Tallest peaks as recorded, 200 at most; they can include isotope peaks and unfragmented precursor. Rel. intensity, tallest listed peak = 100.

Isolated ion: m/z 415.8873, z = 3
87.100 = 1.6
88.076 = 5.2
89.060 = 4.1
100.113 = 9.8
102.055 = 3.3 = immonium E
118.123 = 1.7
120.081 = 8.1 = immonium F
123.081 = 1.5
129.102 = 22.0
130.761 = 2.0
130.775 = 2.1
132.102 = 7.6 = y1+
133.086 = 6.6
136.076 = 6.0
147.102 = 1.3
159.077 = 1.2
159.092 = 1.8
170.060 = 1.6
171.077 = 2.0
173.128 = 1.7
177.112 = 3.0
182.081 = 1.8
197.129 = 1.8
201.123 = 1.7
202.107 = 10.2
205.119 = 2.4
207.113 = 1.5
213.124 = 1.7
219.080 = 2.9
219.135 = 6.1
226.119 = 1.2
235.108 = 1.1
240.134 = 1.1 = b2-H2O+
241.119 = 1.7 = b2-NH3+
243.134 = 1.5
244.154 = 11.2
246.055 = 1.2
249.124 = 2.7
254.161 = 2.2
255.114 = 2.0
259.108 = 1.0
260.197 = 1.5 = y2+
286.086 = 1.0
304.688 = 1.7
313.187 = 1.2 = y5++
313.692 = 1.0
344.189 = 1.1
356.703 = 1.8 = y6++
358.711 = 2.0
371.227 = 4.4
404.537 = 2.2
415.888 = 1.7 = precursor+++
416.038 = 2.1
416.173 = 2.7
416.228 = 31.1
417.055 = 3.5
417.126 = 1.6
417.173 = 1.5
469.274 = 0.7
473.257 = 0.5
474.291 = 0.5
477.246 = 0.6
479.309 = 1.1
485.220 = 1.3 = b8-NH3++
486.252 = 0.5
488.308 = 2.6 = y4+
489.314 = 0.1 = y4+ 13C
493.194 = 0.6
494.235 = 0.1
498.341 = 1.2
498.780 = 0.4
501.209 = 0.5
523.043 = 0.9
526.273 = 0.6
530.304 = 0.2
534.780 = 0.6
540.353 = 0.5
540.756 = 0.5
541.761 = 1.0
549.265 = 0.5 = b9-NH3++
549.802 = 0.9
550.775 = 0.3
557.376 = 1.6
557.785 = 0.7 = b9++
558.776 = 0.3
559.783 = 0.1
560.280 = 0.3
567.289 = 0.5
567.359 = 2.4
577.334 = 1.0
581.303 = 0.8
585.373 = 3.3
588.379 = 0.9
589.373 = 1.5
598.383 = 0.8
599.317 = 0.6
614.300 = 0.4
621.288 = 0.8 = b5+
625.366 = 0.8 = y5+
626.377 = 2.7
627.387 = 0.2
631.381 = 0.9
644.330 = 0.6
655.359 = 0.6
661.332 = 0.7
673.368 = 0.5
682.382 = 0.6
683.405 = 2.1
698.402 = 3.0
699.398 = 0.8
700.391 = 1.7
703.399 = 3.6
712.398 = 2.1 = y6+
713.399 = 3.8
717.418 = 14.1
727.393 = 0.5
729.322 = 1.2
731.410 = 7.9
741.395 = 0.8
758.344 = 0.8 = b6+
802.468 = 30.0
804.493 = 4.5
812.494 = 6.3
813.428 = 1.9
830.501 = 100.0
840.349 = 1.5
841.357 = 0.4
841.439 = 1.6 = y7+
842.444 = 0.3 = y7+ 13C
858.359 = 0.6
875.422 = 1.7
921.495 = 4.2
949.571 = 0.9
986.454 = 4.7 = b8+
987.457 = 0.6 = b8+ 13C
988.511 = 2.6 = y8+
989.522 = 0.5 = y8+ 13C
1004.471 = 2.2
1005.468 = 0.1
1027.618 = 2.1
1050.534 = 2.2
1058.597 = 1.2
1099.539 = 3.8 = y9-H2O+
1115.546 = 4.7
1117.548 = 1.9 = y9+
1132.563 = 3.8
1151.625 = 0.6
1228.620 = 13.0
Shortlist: {"KEFESHLDKL": 0.90}
Mods: none
Chemical formula: C56H88N14O18
Theoretical neutral mass: 1244.6401 Da
Cleavages seen: 8 of 9
Protein: N-lysine methyltransferase SMYD2 (SMYD2, Q9NRG4)
Position in protein: 132-141
Species: Homo sapiens
Neutral mass: 1244.640 Da

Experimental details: Origin (species): Homo sapiens. Conditions of this sample: material: lung tumor tissue; clinical group: non-small cell lung carcinoma; extract: MHC class I immunoprecipitation (W6/32), eluted peptides. No protease was added before measurement. Mass spectrometer: orbitrap.